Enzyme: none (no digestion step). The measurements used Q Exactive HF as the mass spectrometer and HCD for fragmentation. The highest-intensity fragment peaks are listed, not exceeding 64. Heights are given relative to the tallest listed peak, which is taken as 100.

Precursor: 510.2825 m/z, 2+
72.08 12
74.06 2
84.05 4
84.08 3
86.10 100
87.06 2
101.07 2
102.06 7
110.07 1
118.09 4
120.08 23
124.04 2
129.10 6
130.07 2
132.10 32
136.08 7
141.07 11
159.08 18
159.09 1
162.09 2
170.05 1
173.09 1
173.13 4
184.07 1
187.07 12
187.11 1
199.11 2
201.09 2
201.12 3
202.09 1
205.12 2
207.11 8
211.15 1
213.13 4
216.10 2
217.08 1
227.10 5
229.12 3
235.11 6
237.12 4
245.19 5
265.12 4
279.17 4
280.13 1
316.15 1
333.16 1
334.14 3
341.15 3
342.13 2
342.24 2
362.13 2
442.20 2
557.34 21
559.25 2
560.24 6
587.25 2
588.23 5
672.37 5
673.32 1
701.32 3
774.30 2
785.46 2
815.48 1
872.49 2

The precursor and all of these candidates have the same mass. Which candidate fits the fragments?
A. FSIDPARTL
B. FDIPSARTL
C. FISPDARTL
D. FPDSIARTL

A
The b and y ions that match come to 7 for A, 2 for B, 3 for C and 2 for D.

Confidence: very high
Fragment annotation:
74.06	imm(T)
86.10	imm(L/I)
120.08	imm(F)
132.10	y_1
173.13	int. SI-28
201.12	int. SI
207.11	a_2
229.12	int. ID
235.11	b_2
279.17	y_5^2
316.15	int. SID
557.34	y_5
672.37	y_6
785.46	y_7
872.49	y_8